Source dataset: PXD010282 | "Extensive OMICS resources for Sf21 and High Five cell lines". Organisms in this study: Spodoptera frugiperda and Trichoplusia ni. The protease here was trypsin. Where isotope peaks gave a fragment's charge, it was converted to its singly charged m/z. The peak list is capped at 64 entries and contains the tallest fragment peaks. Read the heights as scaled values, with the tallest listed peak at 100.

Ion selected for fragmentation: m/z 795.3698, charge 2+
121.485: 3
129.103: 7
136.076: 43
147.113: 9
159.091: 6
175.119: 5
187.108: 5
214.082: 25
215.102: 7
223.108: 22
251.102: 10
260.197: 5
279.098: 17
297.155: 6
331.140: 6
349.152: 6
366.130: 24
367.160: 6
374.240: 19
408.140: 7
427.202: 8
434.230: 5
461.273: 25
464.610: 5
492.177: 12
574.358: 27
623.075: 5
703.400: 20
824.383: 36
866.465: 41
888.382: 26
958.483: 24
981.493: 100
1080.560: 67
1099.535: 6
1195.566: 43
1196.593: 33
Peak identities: 147.113 -> y1, 260.197 -> y2, 374.240 -> y3, 461.273 -> y4, 574.358 -> y5, 703.400 -> y6, 866.465 -> y7, 981.493 -> y8, 1080.560 -> y9, 129.103 -> y1-H2O, 214.082 -> b3-H2O, 492.177 -> b5-H2O, 187.108 -> internal DV-CO, 215.102 -> internal DV, 223.108 -> internal SY-CO, 251.102 -> internal SY, 279.098 -> internal YD, 366.130 -> internal SYD, 408.140 -> internal DYE, 136.076 -> imm Y
Potential peptides:
1. GSSYDVDYELSNLK | almost certain, 99%
Modified residues: none | Chemical formula: C69H104N16O27 | Calculated mass: 1588.7257 Da | Matched intensity: 68% | Taxon: Trichoplusia ni | Order not shown by the fragments: G1-D5